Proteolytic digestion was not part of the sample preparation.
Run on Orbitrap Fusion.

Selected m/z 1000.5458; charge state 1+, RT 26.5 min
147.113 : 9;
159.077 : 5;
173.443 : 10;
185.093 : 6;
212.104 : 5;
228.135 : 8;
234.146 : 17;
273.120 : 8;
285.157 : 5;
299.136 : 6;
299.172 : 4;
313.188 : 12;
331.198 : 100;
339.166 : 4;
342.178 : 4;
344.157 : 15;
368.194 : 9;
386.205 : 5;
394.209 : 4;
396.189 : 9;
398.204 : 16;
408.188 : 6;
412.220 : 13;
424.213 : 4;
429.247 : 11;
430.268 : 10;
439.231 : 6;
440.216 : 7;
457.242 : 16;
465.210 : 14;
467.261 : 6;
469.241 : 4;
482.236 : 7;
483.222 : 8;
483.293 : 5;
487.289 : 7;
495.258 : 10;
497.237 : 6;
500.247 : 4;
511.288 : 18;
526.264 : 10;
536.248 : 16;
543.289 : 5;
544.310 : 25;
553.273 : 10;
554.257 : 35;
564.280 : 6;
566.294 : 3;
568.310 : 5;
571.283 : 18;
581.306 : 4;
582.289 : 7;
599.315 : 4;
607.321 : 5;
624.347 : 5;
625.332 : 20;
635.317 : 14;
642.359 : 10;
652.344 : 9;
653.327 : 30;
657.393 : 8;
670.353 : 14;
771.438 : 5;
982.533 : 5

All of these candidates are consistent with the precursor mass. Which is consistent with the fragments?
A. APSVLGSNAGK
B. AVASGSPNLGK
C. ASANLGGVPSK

C. Ion types: b and y; matched: 1 for A, 2 for B and 13 for C.

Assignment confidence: 0.99
Matched peaks: 147.113 y1; 159.077 b2; 185.093 internal PS; 228.135 internal NL; 234.146 y2; 273.120 internal SAN; 285.157 internal NLG; 299.172 internal ANL; 313.188 y3-18; 331.198 y3; 342.178 internal NLGG; 344.157 b4; 386.205 internal SANL; 429.247 a5; 430.268 y4; 439.231 b5-18; 440.216 b5-17; 457.242 b5; 487.289 y5; 497.237 b6-17; 543.289 a7; 544.310 y6; 553.273 b7-18; 554.257 b7-17; 571.283 b7; 642.359 a8; 652.344 b8-18; 653.327 b8-17; 657.393 y7; 670.353 b8; 771.438 y8; 982.533 p-18